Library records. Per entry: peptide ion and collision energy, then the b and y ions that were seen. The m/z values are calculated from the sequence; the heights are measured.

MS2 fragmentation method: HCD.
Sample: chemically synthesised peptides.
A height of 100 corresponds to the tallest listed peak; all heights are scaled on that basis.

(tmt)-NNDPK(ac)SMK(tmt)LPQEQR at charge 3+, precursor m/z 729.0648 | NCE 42
175.119 28 y1
303.178 42 y2
344.213 18 b1
432.220 3 y3
458.256 18 b2
560.279 3 y4
564.340 2 y7^2
573.283 100 b3
629.861 2 y8^2
657.331 34 y5
673.377 6 y9^2
708.389 15 b8^2
764.932 4 b9^2
770.416 11 y6
806.956 27 y11^2
840.441 4 b5
927.473 4 b6
1006.038 3 b13^2
1058.514 3 b7
1127.673 4 y7
1258.714 4 y8
1345.746 5 y9

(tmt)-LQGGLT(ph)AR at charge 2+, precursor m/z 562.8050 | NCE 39
175.119 100 y1
246.156 68 y2
343.254 59 b1
471.313 34 b2
528.334 16 b3
585.356 54 b4
698.440 26 b5

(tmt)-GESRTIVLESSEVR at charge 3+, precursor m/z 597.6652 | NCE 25
175.119 9 y1
274.187 53 y2
330.187 4 b4^2
380.711 3 b5^2
416.234 14 b2
486.787 2 b7^2
577.294 7 y5
607.851 10 b9^2
651.367 2 b10^2
688.381 28 y12^2
694.883 4 b11^2
706.337 4 y6
759.404 100 b12^2
760.415 21 b5
808.938 12 b13^2
819.421 7 y7
918.489 3 y8
1031.573 2 y9
1132.621 3 y10

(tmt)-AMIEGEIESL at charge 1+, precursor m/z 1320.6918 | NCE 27
301.207 14 b1
432.248 29 b2
545.332 47 b3
674.374 72 b4
731.396 17 b5
776.367 3 y7
860.439 100 b6
889.451 3 y8
973.523 87 b7
1020.492 3 y9
1102.565 91 b8
1189.597 45 b9

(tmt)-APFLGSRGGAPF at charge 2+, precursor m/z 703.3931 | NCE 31
263.139 29 y2
301.207 64 b1
334.176 1 y3
398.260 1 b2
479.787 10 b7^2
536.809 3 b9^2
545.328 5 b3
553.293 4 y11^2
572.327 9 b10^2
604.320 1 y6
620.854 6 b11^2
658.413 8 b4
691.352 1 y7
715.434 4 b5
748.374 10 y8
802.466 3 b6
861.458 9 y9
1008.526 5 y10
1105.579 100 y11
1143.647 3 b10

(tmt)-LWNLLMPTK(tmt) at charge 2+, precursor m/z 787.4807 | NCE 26
343.254 35 b1
376.276 10 y1
477.323 2 y2
529.334 17 b2
574.376 100 y3
643.377 14 b3
705.417 48 y4
756.461 31 b4
818.501 33 y5
869.545 46 b5
931.585 9 y6
1000.585 62 b6
1045.628 15 y7
1198.686 4 b8
1231.707 20 y8

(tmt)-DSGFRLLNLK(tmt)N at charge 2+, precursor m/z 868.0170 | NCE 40
133.061 5 y1
345.197 100 b1
432.229 12 b2
489.251 8 b3
490.319 18 y2
603.403 11 y3
636.319 12 b4
695.922 50 y10^2
717.446 9 y4
792.420 11 b5
801.990 19 b10^2
830.530 8 y5
905.504 5 b6
1132.631 9 b8
1245.715 6 b9

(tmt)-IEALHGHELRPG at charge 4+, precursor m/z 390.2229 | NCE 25
173.092 13 y2
301.491 21 y8^3
329.193 22 y3
329.857 11 b7^3
339.186 29 y9^3
383.204 25 y7^2
397.242 9 b5^2
442.277 40 y4
451.733 100 y8^2
494.282 20 b7^2
508.275 26 y9^2
543.334 81 b3
558.804 7 b8^2
571.320 28 y5
656.418 14 b4
708.379 14 y6
765.400 18 y7
850.498 5 b6

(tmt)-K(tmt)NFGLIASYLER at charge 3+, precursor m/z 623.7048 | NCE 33
175.119 100 y1
294.218 29 b1^2
351.239 29 b2^2
424.773 43 b3^2
453.284 57 b4^2
509.826 100 b5^2
566.368 71 b6^2
601.887 71 b7^2
645.403 86 b8^2
667.341 29 y5
726.934 43 b9^2
738.378 57 y6
783.476 29 b10^2
847.998 29 b11^2
851.462 29 y7
1021.568 29 y9

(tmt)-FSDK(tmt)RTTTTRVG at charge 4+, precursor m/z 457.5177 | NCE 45
175.108 17 y2
331.209 10 y3
364.890 10 b5^3
377.239 35 b1
398.573 1 b6^3
416.924 41 y9^3
432.257 30 y4
446.254 15 y8^2
464.271 33 b2
465.938 3 b8^3
468.781 30 b4^2
484.277 4 y11^3
499.621 5 b9^3
533.304 41 y5
579.298 100 b3
634.352 31 y6
725.912 4 y11^2
735.400 28 y7

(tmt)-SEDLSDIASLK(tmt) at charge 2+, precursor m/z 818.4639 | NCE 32
317.202 17 b1
376.276 61 y1
446.245 22 b2
489.360 21 y2
561.272 100 b3
576.392 37 y3
647.429 35 y4
674.356 20 b4
760.513 50 y5
761.388 10 b5
876.415 74 b6
962.572 17 y7
989.499 19 b7
1060.536 18 b8
1075.656 26 y8
1147.568 11 b9
1190.683 8 y9
1260.652 5 b10
1319.726 4 y10